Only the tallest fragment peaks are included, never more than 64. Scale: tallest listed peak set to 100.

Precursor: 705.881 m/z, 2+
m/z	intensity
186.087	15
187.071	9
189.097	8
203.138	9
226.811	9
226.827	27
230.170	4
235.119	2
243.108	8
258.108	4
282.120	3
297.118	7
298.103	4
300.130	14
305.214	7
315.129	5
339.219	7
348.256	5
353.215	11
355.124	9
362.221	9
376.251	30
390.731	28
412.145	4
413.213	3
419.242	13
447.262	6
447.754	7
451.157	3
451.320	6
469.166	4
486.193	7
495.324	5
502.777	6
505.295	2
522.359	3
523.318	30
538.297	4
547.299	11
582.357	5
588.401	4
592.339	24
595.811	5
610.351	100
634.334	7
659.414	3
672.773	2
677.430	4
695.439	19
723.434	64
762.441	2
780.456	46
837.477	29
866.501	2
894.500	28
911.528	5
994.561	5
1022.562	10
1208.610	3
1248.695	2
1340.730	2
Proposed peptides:
  (tmtpro)-AFSIGGGQADAL (prob. 0.99)
Mods: a TMTpro tag on the N-terminus
Theoretical neutral mass: 1409.7475 Da
Intensity explained: 67%
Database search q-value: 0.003
Explained peaks: 203.138 -> y2, 376.251 -> b1, 523.318 -> b2, 610.351 -> b3, 723.434 -> b4, 780.456 -> b5, 837.477 -> b6, 894.500 -> b7, 1022.562 -> b8, 1208.610 -> b10, 592.339 -> b3-H2O, 762.441 -> b5-H2O, 348.256 -> a1, 495.324 -> a2, 582.357 -> a3, 695.439 -> a4, 866.501 -> a7, 994.561 -> a8, 186.087 -> internal GQ, 187.071 -> internal AD, 243.108 -> internal GGQ, 258.108 -> internal ADA, 300.130 -> internal GGGQ, 315.129 -> internal QAD, 305.214 -> whole tag

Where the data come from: The proteins underwent trypsin digestion. Spectrometer: Orbitrap Fusion Lumos.